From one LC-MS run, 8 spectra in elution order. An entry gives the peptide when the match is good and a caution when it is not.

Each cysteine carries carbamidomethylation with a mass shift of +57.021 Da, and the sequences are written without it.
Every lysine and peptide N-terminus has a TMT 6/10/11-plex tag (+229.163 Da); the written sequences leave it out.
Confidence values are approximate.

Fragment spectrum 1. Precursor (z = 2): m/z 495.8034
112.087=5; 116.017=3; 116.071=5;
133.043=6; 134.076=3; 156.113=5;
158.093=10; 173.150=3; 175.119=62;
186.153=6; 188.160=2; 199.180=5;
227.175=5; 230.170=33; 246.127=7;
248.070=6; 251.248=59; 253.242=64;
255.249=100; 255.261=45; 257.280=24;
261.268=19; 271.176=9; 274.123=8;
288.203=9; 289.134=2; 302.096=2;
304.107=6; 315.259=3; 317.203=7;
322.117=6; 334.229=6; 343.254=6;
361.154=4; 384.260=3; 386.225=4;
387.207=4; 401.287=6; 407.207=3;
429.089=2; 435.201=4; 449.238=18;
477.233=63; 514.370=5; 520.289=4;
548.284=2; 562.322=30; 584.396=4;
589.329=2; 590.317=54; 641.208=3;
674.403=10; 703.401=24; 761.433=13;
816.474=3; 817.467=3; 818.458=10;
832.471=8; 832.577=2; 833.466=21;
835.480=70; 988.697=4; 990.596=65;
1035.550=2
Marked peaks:
y1: 175.119
y3: 407.207
b1: 343.254
b4: 584.396
y1-NH3: 158.093
y2-NH3: 289.134
a1: 315.259
precursor: 990.596
immonium R-NH3: 112.087
cleaved tag: 230.170
ID: LLAGTMR (tentative, 55%); none of these (tentative, 45%)

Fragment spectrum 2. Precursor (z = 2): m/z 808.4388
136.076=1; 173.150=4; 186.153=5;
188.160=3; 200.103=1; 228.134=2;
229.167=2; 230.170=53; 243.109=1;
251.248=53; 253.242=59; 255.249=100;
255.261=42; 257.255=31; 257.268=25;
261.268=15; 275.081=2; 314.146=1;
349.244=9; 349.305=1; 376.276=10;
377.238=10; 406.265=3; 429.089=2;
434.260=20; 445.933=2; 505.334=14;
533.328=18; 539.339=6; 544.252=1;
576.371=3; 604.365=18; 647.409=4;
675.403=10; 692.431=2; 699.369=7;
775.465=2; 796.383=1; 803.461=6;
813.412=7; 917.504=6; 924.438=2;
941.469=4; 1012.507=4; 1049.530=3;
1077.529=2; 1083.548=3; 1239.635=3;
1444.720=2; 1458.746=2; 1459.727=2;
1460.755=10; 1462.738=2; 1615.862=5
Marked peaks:
y1: 376.276
y2: 539.339
y3: 699.369
y4: 813.412
y5: 941.469
y6: 1012.507
y7: 1083.548
y9: 1239.635
b1: 377.238
b2: 434.260
b3: 533.328
b4: 604.365
b5: 675.403
b6: 803.461
b7: 917.504
b8: 1077.529
y4-NH3: 796.383
y5-NH3: 924.438
a1: 349.244
a2: 406.265
a3: 505.334
a4: 576.371
a5: 647.409
a6: 775.465
precursor: 1615.862
GVA internal: 228.134
AQN internal: 314.146
immonium Y: 136.076
cleaved tag: 230.170
ID: FGVAAQNCYK (firm, 99%)
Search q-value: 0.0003
Order taken from the database: none

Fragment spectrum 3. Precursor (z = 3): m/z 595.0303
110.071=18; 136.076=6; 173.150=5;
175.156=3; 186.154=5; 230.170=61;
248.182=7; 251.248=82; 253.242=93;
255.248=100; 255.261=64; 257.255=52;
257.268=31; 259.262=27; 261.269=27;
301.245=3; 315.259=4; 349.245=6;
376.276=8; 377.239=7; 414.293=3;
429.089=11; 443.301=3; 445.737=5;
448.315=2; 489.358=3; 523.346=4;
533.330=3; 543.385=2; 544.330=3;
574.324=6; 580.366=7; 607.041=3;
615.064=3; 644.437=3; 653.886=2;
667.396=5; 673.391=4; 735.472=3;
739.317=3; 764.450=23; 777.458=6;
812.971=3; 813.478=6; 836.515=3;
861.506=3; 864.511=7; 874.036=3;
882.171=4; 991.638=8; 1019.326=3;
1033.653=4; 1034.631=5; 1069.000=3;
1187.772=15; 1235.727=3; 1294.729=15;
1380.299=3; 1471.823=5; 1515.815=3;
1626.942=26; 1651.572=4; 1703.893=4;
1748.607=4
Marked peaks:
y1: 376.276
y2: 523.346
y3: 580.366
y4: 667.396
y5: 764.450
b1: 377.239
b3: 533.330
a1: 349.245
a2: 448.315
cleaved tag: 230.170
ID: FVGKEPSGFK (good, 90%)
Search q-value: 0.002
Order taken from the database: V2-G3, K4-E5

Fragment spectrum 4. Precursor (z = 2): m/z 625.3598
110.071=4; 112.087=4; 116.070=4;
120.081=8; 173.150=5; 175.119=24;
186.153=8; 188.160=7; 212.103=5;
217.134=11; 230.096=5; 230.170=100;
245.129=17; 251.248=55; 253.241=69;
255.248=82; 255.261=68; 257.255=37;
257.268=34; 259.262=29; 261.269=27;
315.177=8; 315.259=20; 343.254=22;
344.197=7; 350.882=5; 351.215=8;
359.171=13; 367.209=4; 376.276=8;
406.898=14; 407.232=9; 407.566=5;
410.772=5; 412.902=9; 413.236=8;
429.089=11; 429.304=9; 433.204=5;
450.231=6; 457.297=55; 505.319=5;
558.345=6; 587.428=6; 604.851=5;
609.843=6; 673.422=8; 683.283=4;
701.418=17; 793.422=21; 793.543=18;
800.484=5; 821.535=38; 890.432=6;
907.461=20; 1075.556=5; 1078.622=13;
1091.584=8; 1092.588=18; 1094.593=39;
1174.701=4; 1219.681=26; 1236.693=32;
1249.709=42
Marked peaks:
y1: 175.119
y4: 450.231
y7: 793.422
y8: 907.461
b1: 343.254
b2: 457.297
b4: 701.418
b5: 800.484
y4-NH3: 433.204
y8-NH3: 890.432
a1: 315.259
a2: 429.304
a4: 673.422
precursor: 1249.709
immonium R-NH3: 112.087
immonium F: 120.081
cleaved tag: 230.170
ID: LNPFVTSSR (firm, 99%)
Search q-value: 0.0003
Order taken from the database: P3-F4, T6-S8

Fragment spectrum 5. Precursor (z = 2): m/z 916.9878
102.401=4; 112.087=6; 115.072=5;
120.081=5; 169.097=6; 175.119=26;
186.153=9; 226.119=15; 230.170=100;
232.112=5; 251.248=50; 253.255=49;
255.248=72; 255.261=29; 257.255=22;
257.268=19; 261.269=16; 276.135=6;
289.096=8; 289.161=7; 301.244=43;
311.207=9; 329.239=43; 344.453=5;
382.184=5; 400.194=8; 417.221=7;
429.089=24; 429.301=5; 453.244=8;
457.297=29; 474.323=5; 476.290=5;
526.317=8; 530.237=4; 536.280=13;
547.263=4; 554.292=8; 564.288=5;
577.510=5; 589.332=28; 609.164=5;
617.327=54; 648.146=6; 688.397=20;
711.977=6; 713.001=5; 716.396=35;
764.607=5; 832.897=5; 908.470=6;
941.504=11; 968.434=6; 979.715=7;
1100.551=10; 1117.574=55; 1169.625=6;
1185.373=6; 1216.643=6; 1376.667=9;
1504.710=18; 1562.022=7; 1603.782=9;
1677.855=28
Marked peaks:
y1: 175.119
y2: 289.161
y3: 417.221
y4: 564.288
y10: 1117.574
y11: 1216.643
y12: 1376.667
b1: 329.239
b2: 457.297
b3: 617.327
b4: 716.396
b7: 941.504
y3-NH3: 400.194
y4-NH3: 547.263
y10-NH3: 1100.551
a1: 301.244
a2: 429.301
a3: 589.332
a4: 688.397
precursor-NH3++: 908.470
PAG internal: 226.119
PAGLN internal: 453.244
PAGLNT internal: 554.292
immonium R-NH3: 112.087
immonium F: 120.081
cleaved tag: 230.170
ID: VQCVPAGLNTFQNR (firm, 99%)
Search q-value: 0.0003
Order taken from the database: P5-G7, L8-T10

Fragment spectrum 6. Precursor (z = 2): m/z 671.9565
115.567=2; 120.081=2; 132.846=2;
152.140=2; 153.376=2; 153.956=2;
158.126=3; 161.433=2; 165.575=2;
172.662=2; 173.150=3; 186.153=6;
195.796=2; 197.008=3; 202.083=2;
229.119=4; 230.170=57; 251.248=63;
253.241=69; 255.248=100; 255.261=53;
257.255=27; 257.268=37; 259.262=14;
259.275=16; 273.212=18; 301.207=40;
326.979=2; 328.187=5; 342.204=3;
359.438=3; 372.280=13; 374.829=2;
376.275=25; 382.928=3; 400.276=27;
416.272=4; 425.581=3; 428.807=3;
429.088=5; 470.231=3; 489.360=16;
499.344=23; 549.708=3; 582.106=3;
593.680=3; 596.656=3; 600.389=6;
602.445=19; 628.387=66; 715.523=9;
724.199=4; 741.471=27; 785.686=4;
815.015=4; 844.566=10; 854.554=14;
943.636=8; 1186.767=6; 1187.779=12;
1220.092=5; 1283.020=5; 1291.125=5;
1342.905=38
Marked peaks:
y1: 376.275
y2: 489.360
y3: 602.445
y4: 715.523
y5: 844.566
y6: 943.636
b1: 301.207
b2: 400.276
b3: 499.344
b4: 628.387
b5: 741.471
b6: 854.554
a1: 273.212
a2: 372.280
a4: 600.389
precursor: 1342.905
VVE internal: 328.187
VEI internal: 342.204
cleaved tag: 230.170
ID: AVVEILLK (firm, 99%)
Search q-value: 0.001
Order taken from the database: none

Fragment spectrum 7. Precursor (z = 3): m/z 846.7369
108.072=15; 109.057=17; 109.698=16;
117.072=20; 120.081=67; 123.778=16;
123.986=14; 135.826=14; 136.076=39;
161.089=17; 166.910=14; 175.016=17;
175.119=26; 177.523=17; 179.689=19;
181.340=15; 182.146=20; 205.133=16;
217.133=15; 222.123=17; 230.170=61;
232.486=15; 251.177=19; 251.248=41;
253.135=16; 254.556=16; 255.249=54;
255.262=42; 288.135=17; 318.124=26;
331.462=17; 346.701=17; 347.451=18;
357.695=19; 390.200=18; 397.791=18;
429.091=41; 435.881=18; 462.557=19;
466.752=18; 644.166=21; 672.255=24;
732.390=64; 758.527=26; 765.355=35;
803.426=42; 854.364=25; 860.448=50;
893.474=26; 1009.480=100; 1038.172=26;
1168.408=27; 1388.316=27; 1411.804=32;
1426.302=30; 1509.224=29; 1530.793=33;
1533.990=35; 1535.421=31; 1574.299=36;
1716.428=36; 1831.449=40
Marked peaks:
y1: 175.119
y6: 765.355
y8: 1009.480
b1: 390.200
b4: 732.390
b5: 803.426
b6: 860.448
y2-NH3: 318.124
immonium F: 120.081
immonium Y: 136.076
cleaved tag: 230.170
ID: CLTQAGFTGSYNPFSLETCR (good, 90%)
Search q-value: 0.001
Order taken from the database: L2-Q4, F7-N12, P13-F14, S15-C19

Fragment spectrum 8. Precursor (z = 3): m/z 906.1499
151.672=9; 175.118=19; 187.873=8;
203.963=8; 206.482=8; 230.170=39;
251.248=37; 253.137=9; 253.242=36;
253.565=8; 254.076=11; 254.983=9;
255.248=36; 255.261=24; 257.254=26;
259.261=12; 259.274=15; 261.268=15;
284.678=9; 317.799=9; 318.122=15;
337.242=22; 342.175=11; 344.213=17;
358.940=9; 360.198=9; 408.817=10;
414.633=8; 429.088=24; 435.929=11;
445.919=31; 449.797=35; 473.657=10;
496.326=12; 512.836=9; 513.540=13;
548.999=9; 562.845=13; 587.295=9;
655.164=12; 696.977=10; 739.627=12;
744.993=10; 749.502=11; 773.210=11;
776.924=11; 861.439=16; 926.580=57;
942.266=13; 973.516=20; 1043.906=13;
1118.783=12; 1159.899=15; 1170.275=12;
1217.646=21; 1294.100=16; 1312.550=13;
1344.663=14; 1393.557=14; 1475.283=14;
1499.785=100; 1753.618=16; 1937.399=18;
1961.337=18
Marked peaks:
y1: 175.118
y9: 973.516
y11: 1217.646
b1: 344.213
b4: 926.580
b6++: 562.845
b9: 1499.785
y2-NH3: 318.122
LGGN internal: 342.175
cleaved tag: 230.170
ID: NKPQPTMEDIMLALGGNLCR (good, 90%)
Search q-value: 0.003
Order taken from the database: K2-Q4, P5-T6, M7-D9, I10-M11, L12-C19

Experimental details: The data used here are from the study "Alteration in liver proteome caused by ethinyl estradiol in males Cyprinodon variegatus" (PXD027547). Sample organism: Cyprinodon variegatus. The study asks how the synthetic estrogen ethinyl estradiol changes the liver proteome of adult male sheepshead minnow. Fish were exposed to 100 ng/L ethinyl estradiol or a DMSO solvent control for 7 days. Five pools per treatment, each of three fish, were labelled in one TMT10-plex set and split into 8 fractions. Recorded for this sample: run type: fraction series; material: liver; sex: male; TMT mix: 5 ethinyl estradiol 100 ng/L pools and 5 solvent control (DMSO) pools; time: 7 days exposure. Enzymatic digestion was performed using trypsin. The instrument used was LTQ Orbitrap Elite.